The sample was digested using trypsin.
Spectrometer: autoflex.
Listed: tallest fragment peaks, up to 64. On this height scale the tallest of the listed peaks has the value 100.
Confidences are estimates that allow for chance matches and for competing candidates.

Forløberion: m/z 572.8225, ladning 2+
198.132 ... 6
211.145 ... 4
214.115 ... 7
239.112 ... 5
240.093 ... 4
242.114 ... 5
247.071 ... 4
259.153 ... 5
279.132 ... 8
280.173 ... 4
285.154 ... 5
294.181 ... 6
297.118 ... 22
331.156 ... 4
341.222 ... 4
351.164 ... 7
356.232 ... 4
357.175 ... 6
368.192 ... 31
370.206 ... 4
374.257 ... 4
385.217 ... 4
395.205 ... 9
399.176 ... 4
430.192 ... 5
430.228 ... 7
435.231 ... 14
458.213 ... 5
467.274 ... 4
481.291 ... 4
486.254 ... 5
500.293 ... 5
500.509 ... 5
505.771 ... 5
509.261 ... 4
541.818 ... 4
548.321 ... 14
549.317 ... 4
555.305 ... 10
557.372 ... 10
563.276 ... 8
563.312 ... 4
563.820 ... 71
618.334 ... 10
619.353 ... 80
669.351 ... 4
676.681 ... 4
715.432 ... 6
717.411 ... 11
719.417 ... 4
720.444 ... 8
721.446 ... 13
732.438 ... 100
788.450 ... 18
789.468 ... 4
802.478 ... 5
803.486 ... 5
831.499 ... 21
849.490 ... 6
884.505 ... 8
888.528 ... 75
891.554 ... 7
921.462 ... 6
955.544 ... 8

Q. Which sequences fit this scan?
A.
1) QQGVLALRPY, very strong, 99%

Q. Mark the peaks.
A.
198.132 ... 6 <n/a>
211.145 ... 4 <n/a>
214.115 ... 7 <n/a>
239.112 ... 5 <b(2)-18>
240.093 ... 4 <b(2)-17>
242.114 ... 5 <n/a>
247.071 ... 4 <n/a>
259.153 ... 5 <n/a>
279.132 ... 8 <y(2)>
280.173 ... 4 <n/a>
285.154 ... 5 <internal-QGV>
294.181 ... 6 <n/a>
297.118 ... 22 <b(3)-17>
331.156 ... 4 <n/a>
341.222 ... 4 <n/a>
351.164 ... 7 <n/a>
356.232 ... 4 <n/a>
357.175 ... 6 <n/a>
368.192 ... 31 <n/a>
370.206 ... 4 <n/a>
374.257 ... 4 <n/a>
385.217 ... 4 <n/a>
395.205 ... 9 <b(4)-18>
399.176 ... 4 <n/a>
430.192 ... 5 <n/a>
430.228 ... 7 <n/a>
435.231 ... 14 <y(3)>
458.213 ... 5 <n/a>
467.274 ... 4 <n/a>
481.291 ... 4 <n/a>
486.254 ... 5 <n/a>
500.293 ... 5 <n/a>
500.509 ... 5 <n/a>
505.771 ... 5 <n/a>
509.261 ... 4 <n/a>
541.818 ... 4 <n/a>
548.321 ... 14 <y(4)>
549.317 ... 4 <n/a>
555.305 ... 10 <n/a>
557.372 ... 10 <n/a>
563.276 ... 8 <n/a>
563.312 ... 4 <n/a>
563.820 ... 71 <precursor-18^2>
618.334 ... 10 <n/a>
619.353 ... 80 <y(5)>
669.351 ... 4 <n/a>
676.681 ... 4 <n/a>
715.432 ... 6 <n/a>
717.411 ... 11 <n/a>
719.417 ... 4 <n/a>
720.444 ... 8 <n/a>
721.446 ... 13 <n/a>
732.438 ... 100 <y(6)>
788.450 ... 18 <n/a>
789.468 ... 4 <n/a>
802.478 ... 5 <n/a>
803.486 ... 5 <n/a>
831.499 ... 21 <y(7)>
849.490 ... 6 <b(8)-17>
884.505 ... 8 <n/a>
888.528 ... 75 <y(8)>
891.554 ... 7 <n/a>
921.462 ... 6 <n/a>
955.544 ... 8 <n/a>

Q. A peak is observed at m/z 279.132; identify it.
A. m/z: 279.132 | Ion: y(2) | Description: the last 2 residues (PY), charge 1+

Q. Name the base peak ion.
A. You are looking at y(6) at m/z 732.438, which corresponds to the last 6 residues (LALRPY), charge 1+.

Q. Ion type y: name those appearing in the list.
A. y2, y3, y4, y5, y6, y7 and y8.

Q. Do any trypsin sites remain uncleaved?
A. None.